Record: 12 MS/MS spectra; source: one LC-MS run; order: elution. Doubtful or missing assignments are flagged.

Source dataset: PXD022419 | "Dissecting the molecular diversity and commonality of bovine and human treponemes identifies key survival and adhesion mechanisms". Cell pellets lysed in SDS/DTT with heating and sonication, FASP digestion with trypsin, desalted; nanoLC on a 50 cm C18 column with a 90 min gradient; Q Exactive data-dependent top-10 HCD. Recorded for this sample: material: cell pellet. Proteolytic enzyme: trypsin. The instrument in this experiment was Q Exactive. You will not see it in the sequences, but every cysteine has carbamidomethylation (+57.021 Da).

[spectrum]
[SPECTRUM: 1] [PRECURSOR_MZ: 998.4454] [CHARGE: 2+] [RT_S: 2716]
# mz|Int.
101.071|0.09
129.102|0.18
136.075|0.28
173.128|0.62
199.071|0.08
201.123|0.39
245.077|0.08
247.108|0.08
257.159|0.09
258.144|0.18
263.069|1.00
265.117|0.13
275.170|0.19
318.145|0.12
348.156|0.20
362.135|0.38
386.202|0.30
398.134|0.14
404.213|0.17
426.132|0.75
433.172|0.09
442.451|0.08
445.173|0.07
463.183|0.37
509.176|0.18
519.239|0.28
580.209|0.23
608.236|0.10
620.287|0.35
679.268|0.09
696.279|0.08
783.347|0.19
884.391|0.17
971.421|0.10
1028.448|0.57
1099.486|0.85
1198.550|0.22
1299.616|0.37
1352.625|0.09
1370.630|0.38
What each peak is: y2 at 275.17; y3 at 404.21; y4 at 519.24; y5 at 620.29; y6 at 783.35; y7 at 884.39; y8 at 971.42; y9 at 1028.45; y10 at 1099.49; y11 at 1198.55; y13 at 1370.63; b2 at 201.12; b3 at 348.16; b4 at 463.18; y1-H2O at 129.10; y2-H2O at 257.16; y2-NH3 at 258.14; y3-H2O at 386.20; y13-H2O at 1352.63; b4-H2O at 445.17; b5-H2O at 608.24; b6-H2O at 679.27; a2 at 173.13; int DE at 245.08; int VM[Oxidation] at 247.11; int M[Oxidation]D at 263.07; int TY at 265.12; int VM[Oxidation]D at 362.14; int M[Oxidation]DY at 426.13; Imm-Q at 101.07; Imm-Y at 136.08
Peptide call: TVM[Oxidation]DYATVAGSTYTDEQK
Estimated probability: 0.99
Precursor error: -0.8 ppm

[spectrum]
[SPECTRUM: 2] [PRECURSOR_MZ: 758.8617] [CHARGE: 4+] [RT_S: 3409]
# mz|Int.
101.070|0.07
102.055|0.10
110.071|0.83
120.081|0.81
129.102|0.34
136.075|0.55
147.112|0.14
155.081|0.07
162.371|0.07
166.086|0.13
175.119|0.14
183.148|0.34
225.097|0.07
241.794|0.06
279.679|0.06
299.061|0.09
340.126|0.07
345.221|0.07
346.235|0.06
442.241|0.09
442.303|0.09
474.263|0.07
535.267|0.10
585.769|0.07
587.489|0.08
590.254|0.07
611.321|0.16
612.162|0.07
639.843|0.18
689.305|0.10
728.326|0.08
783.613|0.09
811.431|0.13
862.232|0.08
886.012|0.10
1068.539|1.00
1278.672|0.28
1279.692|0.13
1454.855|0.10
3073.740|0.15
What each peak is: y1 at 175.12; y3 at 345.22; y4 at 474.26; y5 at 611.32; y7 at 811.43; y10 at 1068.54; y12 at 1278.67; y12^2 at 639.84; b2 at 225.10; b3 at 340.13; b11^2 at 689.31; Imm-Q at 101.07; Imm-E at 102.06; Imm-H at 110.07; Imm-F at 120.08; Imm-Y at 136.08
Peptide call: HSDNKIDFQEYMVM[Oxidation]PIGAESIHEAVR
Estimated probability: 0.45
Alternatives: HSDNKIDFQEYM[Oxidation]VMPIGAESIHEAVR, probability 0.45

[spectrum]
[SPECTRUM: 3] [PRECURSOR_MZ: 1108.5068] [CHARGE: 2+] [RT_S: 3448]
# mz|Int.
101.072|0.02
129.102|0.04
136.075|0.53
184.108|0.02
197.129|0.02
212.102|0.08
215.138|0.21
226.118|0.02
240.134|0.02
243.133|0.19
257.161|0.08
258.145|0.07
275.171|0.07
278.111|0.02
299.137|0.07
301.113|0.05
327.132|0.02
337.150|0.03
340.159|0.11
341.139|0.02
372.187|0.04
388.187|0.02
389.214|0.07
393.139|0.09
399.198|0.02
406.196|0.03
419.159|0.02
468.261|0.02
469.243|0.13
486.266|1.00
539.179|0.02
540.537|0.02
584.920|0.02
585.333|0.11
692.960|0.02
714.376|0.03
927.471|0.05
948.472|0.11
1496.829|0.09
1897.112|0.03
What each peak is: y2 at 275.17; y3 at 389.21; y4 at 486.27; y5 at 585.33; y6 at 714.38; y8 at 948.47; b2 at 243.13; b3 at 406.20; y1-H2O at 129.10; y2-H2O at 257.16; y2-NH3 at 258.15; y3-NH3 at 372.19; y4-NH3 at 469.24; b3-H2O at 388.19; a2 at 215.14; int PN-CO at 184.11; int VP at 197.13; int PN at 212.10; int YN at 278.11; int YY-CO at 299.14; int NDA at 301.11; int YY at 327.13; int PNQ at 340.16; int YND at 393.14; Imm-Q at 101.07; Imm-Y at 136.08
Peptide call: ELYYNDAGNEVSFEVPNQK
Estimated probability: 0.90
Precursor error: -3.6 ppm

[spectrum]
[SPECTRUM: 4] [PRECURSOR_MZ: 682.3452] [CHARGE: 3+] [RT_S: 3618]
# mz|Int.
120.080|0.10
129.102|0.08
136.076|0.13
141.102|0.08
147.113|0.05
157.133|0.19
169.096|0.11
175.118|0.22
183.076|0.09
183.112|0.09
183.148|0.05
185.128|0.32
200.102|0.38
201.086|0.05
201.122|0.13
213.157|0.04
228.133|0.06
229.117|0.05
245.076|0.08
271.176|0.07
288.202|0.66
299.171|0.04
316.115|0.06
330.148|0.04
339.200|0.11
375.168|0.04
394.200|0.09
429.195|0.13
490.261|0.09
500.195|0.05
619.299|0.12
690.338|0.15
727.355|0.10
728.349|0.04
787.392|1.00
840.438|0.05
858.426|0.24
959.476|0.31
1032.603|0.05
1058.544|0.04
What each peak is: y1 at 175.12; y2 at 288.20; y4 at 490.26; y5 at 619.30; y6 at 690.34; y7 at 787.39; y7^2 at 394.20; y8 at 858.43; y9 at 959.48; y10 at 1058.54; b2 at 185.13; b4 at 429.20; b8 at 727.36; b9 at 840.44; y2-NH3 at 271.18; a2 at 157.13; int AP-CO at 141.10; int AP at 169.10; int AE-H2O at 183.08; int VT-H2O at 183.11; int AE at 201.09; int VT at 201.12; int GGL at 228.13; int DI at 229.12; int ED at 245.08; int IAGG at 299.17; int AED at 316.12; int GGLM[Oxidation] at 375.17; int PAESD at 500.20
Peptide call: LAEDIAGGLM[Oxidation]VTAPAESDLR
Estimated probability: 0.99
Precursor error: -0.4 ppm

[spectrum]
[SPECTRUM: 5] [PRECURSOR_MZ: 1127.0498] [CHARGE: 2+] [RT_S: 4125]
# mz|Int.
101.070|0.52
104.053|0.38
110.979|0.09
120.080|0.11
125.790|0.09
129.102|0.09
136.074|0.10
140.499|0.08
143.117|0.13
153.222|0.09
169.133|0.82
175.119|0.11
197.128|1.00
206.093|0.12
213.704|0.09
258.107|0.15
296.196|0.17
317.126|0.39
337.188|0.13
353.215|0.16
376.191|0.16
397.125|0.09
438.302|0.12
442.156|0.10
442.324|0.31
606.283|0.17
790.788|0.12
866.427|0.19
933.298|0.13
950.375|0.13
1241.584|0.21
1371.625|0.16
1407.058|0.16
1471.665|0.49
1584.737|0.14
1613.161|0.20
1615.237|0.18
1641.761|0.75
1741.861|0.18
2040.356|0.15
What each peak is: y1 at 175.12; y3 at 376.19; y5 at 606.28; y7 at 866.43; y10 at 1241.58; y12 at 1471.67; y13 at 1584.74; y14 at 1641.76; b3 at 317.13; int PVV at 296.20; int PVVG at 353.22; Imm-Q at 101.07; Imm-M at 104.05; Imm-F at 120.08
Peptide call: MGQPVVGLTENNFFLTESNR
Estimated probability: 0.90
Precursor error: -2.0 ppm

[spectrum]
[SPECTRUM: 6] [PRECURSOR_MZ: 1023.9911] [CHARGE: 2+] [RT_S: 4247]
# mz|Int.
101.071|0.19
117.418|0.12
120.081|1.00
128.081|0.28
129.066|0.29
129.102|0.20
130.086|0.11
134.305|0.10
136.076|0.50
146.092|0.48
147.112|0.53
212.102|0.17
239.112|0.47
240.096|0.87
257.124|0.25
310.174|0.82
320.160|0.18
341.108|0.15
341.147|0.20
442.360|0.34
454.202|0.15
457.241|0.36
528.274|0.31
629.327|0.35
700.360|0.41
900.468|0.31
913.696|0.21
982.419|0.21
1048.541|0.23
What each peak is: y1 at 147.11; y2 at 310.17; y3 at 457.24; y4 at 528.27; y5 at 629.33; y6 at 700.36; y8 at 900.47; b2 at 257.12; y1-H2O at 129.10; y1-NH3 at 130.09; b2-H2O at 239.11; b2-NH3 at 240.10; b3-NH3 at 341.15; b4-H2O at 454.20; b9-H2O at 982.42; a1 at 101.07; int TAF at 320.16; Imm-F at 120.08; Imm-Y at 136.08
Peptide call: QQTNNEDGLFTVATAFYK
Estimated probability: 0.90
Precursor error: -0.9 ppm

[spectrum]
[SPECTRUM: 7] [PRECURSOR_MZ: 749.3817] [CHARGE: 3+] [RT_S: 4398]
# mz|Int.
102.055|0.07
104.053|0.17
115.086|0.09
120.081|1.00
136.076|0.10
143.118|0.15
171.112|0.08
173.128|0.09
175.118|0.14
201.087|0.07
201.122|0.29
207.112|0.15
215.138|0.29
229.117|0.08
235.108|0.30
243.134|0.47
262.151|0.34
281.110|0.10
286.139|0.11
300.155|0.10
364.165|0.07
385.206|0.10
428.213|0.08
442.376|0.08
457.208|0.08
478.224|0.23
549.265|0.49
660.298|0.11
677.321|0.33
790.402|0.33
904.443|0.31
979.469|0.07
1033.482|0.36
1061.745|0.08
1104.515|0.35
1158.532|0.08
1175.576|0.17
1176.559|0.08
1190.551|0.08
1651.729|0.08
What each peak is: y1 at 175.12; y2 at 262.15; y4 at 478.22; y5 at 549.27; y6 at 677.32; y7 at 790.40; y8 at 904.44; y9 at 1033.48; y10 at 1104.52; y11 at 1175.58; b2 at 243.13; y6-NH3 at 660.30; y11-NH3 at 1158.53; b4-H2O at 457.21; a2 at 215.14; int GI-CO at 143.12; int GI at 171.11; int TV-CO at 173.13; int AE at 201.09; int TV at 201.12; int ID at 229.12; int GID at 286.14; int DIA at 300.16; int VGID at 385.21; int AENL at 428.21; Imm-E at 102.06; Imm-M at 104.05
Peptide call: LEMTVVGIDIAAENLQASESR
Estimated probability: 0.99
Precursor error: -1.2 ppm

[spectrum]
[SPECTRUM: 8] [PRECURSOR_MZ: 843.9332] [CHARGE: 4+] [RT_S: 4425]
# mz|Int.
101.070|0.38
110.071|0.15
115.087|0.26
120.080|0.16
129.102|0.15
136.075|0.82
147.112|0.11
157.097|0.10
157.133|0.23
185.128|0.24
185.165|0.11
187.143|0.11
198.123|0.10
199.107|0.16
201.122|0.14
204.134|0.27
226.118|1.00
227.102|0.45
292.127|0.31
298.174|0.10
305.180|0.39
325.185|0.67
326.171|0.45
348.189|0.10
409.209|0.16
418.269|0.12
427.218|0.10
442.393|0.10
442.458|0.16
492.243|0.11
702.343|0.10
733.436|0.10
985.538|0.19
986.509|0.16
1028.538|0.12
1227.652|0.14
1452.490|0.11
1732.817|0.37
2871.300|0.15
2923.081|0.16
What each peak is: y1 at 147.11; y2 at 204.13; y3 at 305.18; y4 at 418.27; y7 at 733.44; y9 at 985.54; y11 at 1227.65; y15 at 1732.82; b2 at 185.13; b3 at 348.19; b6 at 702.34; y1-H2O at 129.10; y4-NH3^2 at 201.12; a2 at 157.13; int ISP at 298.17; int PQV at 325.19; int PEV at 326.17; int PEVT at 427.22; Imm-Q at 101.07; Imm-H at 110.07; Imm-F at 120.08; Imm-Y at 136.08
Peptide call: IAYQPEVTTISPQVINFDELEDHTLTITGK
Estimated probability: 0.90
Precursor error: -3.0 ppm

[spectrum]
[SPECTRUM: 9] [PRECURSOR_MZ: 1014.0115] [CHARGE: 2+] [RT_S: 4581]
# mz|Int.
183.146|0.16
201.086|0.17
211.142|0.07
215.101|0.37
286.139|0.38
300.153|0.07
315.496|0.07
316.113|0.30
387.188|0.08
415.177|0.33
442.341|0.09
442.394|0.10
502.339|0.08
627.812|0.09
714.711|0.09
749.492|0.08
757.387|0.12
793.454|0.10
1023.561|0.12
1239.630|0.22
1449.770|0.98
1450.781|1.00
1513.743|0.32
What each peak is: y4 at 502.34; y7 at 793.45; y13 at 1513.74; y13^2 at 757.39; b2 at 215.10; b3 at 286.14; b4 at 415.18; y9-CH4SO at 1023.56; y11-CH4SO at 1239.63; y13-CH4SO at 1449.77; a4 at 387.19; int AEV at 300.15; int DAE at 316.11; y13-CH4SO 13C at 1450.78
Peptide call: VDAEVPLSEM[Oxidation]FGFSTILR
Estimated probability: 0.90
Precursor error: +0.2 ppm

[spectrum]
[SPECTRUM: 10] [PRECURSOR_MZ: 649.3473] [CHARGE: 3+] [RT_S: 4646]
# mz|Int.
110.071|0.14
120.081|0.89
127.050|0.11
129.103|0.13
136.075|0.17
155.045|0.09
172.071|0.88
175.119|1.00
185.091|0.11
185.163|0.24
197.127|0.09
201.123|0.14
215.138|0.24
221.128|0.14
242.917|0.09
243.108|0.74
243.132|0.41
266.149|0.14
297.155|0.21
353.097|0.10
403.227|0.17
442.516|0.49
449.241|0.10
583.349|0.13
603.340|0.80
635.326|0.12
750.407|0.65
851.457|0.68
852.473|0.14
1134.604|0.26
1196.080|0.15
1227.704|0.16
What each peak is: y1 at 175.12; y3 at 403.23; y5 at 603.34; y6 at 750.41; y7 at 851.46; y10 at 1134.60; y15^2 at 852.47; b2 at 172.07; b3 at 243.11; b2-NH3 at 155.05; int PS at 185.09; int VT at 201.12; int LE-CO at 215.14; int LE at 243.13; int TFSI at 449.24; Imm-F at 120.08
Peptide call: GNAVLEIDPSVTFSIIDR
Estimated probability: 0.90
Precursor error: +2.3 ppm

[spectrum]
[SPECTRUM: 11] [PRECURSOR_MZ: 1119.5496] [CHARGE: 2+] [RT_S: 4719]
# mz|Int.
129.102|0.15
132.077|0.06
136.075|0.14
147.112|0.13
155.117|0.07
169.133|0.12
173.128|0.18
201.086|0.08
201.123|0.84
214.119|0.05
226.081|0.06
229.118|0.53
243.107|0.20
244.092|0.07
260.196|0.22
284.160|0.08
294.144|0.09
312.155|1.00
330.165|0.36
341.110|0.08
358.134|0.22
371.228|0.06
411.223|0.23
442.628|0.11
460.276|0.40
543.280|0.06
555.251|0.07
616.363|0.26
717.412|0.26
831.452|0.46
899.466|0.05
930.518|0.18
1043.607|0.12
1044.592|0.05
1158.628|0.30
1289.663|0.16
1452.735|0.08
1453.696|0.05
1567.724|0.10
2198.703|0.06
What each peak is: y1 at 147.11; y2 at 260.20; y4 at 460.28; y6 at 616.36; y7 at 717.41; y8 at 831.45; y9 at 930.52; y10 at 1043.61; y11 at 1158.63; y12 at 1289.66; y13 at 1452.74; b2 at 229.12; b3 at 330.17; b5 at 543.28; y1-H2O at 129.10; y3-H2O at 371.23; b3-H2O at 312.16; b4-H2O at 411.22; a2 at 201.12; int AE at 201.09; int VN at 214.12; int NQ at 243.11; int QD at 244.09; int NQD at 358.13; Imm-Y at 136.08
Peptide call: DLTVNQDYMDLVNTGVAELK
Estimated probability: 0.99
Precursor error: -1.7 ppm

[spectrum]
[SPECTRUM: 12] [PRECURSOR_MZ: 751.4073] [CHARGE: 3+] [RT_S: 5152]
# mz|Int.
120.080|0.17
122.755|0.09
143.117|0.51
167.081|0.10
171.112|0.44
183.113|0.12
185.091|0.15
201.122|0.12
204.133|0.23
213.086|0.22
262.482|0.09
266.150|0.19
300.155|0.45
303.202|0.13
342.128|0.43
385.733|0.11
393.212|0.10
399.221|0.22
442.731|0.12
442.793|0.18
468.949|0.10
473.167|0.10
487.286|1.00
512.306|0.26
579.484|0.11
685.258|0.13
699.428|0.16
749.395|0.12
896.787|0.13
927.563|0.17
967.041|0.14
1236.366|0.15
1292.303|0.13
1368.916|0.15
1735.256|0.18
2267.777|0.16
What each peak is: y2 at 204.13; y3 at 303.20; y5 at 487.29; y7 at 699.43; b2 at 171.11; b3 at 300.16; b4 at 399.22; b5 at 512.31; a2 at 143.12; int PS-H2O at 167.08; int PS at 185.09; int PD at 213.09; int PDE at 342.13; int MPDE at 473.17
Peptide call: GLEVLIMPDEIDDIVIPSVGK
Estimated probability: 0.90
Precursor error: -0.9 ppm